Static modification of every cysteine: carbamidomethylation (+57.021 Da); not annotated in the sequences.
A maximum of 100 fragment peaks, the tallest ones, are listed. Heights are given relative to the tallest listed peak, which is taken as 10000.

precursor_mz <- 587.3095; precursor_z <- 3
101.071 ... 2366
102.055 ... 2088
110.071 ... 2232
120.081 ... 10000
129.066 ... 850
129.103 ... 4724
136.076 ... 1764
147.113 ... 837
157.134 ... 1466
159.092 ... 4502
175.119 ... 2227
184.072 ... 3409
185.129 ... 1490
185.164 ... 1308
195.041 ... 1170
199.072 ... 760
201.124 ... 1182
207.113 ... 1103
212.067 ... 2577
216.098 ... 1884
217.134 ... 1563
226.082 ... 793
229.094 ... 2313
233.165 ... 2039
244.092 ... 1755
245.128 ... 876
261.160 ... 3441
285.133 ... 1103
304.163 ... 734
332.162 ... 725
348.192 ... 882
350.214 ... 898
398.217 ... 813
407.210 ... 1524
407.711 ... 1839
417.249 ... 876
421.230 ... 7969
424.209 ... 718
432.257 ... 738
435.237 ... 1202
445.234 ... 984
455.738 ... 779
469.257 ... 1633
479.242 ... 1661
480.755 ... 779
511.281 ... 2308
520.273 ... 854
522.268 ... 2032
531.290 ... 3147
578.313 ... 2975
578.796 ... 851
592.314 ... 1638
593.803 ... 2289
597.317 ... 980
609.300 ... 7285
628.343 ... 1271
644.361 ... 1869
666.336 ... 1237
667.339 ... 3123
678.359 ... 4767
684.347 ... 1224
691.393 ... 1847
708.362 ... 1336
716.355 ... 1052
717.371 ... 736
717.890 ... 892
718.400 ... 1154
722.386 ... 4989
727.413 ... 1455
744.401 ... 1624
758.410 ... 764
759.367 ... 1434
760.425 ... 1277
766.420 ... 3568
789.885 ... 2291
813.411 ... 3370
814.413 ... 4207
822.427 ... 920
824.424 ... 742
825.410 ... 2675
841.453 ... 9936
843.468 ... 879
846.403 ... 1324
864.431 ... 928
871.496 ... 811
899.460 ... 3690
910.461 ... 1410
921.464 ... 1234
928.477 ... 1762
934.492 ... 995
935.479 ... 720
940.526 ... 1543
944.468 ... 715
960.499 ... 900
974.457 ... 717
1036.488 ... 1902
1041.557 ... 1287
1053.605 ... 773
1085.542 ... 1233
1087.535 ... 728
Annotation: 175.119 [y1] | 744.401 [y6] | 841.453 [y7] | 421.230 [y7^2] | 940.526 [y8] | 1053.605 [y9] | 644.361 [y11^2] | 717.890 [y12^2] | 766.420 [y13^2] | 511.281 [y13^3] | 229.094 [b2] | 824.424 [y7-NH3] | 212.067 [b2-NH3] | 332.162 [int PFS] | 348.192 [int SFL] | 592.314 [int PFSFL] | 667.339 [int PPKESQ] | 101.071 [imm(Q)] | 102.055 [imm(E)] | 120.081 [imm(F)]
Rank 1: NNPFSFLVPPKESQR
Confidence: 0.99
Alternative assignments: n/a
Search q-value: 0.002
Precursor neutral mass: 1758.907 Da

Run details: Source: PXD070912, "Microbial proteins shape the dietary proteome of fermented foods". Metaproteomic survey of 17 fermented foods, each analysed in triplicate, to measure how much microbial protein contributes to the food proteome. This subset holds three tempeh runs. Sample details: material: tempeh; extract: SDS lysate, S-Trap tryptic peptides. The digestion used trypsin. The mass spectrometer used was Orbitrap Exploris 480, with HCD as the fragmentation method.